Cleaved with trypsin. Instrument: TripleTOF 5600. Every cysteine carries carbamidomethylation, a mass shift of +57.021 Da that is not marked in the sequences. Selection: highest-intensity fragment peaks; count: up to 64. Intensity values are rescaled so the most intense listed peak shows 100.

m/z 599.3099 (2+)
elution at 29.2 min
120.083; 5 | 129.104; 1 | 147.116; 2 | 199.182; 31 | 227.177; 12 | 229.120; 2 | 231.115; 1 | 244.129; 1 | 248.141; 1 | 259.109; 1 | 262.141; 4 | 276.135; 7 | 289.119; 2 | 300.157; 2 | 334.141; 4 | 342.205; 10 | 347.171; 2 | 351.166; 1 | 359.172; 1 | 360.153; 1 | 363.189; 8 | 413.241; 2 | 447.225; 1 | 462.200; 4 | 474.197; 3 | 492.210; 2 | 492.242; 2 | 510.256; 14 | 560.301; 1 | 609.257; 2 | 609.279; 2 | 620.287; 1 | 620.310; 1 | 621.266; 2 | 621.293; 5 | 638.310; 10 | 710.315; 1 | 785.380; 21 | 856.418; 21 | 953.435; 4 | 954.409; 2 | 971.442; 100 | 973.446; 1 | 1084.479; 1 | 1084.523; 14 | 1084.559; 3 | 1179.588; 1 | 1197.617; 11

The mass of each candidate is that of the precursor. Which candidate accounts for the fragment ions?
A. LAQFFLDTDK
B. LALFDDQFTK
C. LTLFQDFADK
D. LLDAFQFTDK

LLDAFQFTDK, candidate D.

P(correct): 99%
Ion assignments: {"262.14": "y2 +DK", "363.19": "y3 +T", "510.26": "y4 +F", "638.31": "y5 +Q", "785.38": "y6 +F", "856.42": "y7 +A", "971.44": "y8 +D", "1084.52": "y9 +L", "227.18": "b2 +LL", "342.21": "b3 +D", "413.24": "b4 +A", "560.30": "b5 +F", "244.13": "y2-H2O", "492.24": "y4-H2O", "620.31": "y5-H2O", "621.29": "y5-NH3", "953.44": "y8-H2O", "954.41": "y8-NH3", "199.18": "a2", "1197.62": "parent", "229.12": "int. LD", "248.14": "int. FQ-CO", "276.14": "int. FQ", "300.16": "int. LDA", "334.14": "int. DAF", "347.17": "int. AFQ", "447.23": "int. LDAF", "462.20": "int. DAFQ", "492.21": "int. QFTD", "120.08": "imm F"}